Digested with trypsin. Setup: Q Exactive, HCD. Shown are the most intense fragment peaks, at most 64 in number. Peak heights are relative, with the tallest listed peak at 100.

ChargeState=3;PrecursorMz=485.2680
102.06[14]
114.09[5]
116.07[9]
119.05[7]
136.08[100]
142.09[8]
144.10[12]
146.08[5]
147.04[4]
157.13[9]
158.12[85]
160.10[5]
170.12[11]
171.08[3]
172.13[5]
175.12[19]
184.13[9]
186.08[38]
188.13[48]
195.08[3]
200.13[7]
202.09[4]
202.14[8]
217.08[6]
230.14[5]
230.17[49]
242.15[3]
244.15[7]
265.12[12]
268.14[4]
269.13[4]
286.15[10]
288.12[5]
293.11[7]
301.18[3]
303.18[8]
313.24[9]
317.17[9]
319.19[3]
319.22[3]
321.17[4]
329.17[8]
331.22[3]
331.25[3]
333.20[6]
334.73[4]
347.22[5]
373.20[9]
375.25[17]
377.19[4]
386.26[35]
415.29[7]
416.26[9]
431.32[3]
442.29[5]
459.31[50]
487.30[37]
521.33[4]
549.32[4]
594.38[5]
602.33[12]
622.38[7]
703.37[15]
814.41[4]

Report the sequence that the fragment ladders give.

Neutral precursor mass: 1452.782 Da, from m/z 485.2680 at charge 3+.

In the y series, reading runs from the C-terminus and begins at water plus a proton (19.018):
y1 175.12: +156.10 = R
y2 303.18: +128.06 = Q
y3 416.26: +113.08 = L/I
y4 487.30: +71.04 = A
y5 602.33: +115.03 = D
y6 703.37: +101.04 = T
The last y ion falls 750.42 short of MH+, which corresponds to a gap, not read here

The b-ion series, read from the N-terminus, with a start of 1.007 (one proton):
b2 459.31: +458.30 = a mass that would fit K(+229.16) + T
b3 622.38: +163.07 = Y

Between the cleavages of b 622.38 and y 703.37, by the precursor mass: 129.05 = E

These singly charged ions give only part of the sequence: <gap 458.30>YETDALQR. L stands for leucine or isoleucine, which have the same mass.

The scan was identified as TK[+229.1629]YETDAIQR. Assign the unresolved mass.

458.30: TK[+229.1629], 458.306 by calculation
Whole peptide: calculated 1452.778 Da, measured 1452.782.

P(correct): 0.99
Assigned peaks: 136.08 = imm Y, 459.31 = b2, 230.17 = whole tag, 487.30 = y4, 175.12 = y1, 703.37 = y6, 102.06 = imm E, 602.33 = y5, 286.15 = y2-NH3, 416.26 = y3, 303.18 = y2, 622.38 = b3, 244.15 = y4(2+), 594.38 = a3, 288.12 = TDA internal, 442.29 = b2-NH3, 814.41 = y7-H2O, 431.32 = a2